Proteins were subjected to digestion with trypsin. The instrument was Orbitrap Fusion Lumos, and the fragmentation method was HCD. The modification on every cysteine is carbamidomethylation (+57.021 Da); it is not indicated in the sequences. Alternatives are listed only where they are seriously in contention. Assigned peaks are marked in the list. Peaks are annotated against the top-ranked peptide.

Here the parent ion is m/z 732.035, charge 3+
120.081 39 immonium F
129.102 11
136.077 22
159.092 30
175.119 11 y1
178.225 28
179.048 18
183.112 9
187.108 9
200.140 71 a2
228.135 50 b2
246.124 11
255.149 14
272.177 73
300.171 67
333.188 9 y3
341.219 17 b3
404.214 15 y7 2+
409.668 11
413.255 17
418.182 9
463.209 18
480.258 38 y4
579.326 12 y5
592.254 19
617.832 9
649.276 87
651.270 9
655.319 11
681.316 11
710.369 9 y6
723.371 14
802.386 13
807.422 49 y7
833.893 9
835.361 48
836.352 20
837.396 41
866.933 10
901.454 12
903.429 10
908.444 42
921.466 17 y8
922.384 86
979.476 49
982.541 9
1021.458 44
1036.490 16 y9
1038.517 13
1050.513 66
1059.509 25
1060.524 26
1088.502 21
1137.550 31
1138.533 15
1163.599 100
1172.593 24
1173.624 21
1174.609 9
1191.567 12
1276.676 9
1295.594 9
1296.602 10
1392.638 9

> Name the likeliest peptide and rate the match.
NIITTEINSATDNPMVFASR, 0.99
Probably co-isolated: FKDTYFVTGIVSWGEGCAR, charge 3, m/z 731.69; its peaks: y4 463.209, y5 592.254, y6 649.276, b7 901.454, y8 922.384, y9 1021.458, y11 1191.567